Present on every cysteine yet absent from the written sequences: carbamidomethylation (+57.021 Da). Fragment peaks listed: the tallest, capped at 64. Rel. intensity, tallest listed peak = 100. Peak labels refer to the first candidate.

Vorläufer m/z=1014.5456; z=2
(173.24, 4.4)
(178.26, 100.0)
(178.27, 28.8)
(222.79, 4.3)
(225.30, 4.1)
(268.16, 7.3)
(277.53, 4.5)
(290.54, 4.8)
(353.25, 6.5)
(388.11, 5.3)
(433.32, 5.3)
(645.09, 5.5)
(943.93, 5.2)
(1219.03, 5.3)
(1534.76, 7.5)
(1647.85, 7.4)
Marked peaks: 1534.76: y14+; 1647.85: y15+ +L
Suggested sequence: [Gln->pyro-Glu]-QIRLLEATFLSNEAANVR
Reliability: 0.60

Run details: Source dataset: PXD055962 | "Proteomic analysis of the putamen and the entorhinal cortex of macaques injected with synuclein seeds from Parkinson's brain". Experimental condition: organism: Papio (baboon). The digestion used trypsin. Instrument: Orbitrap Fusion Lumos; fragmentation: HCD.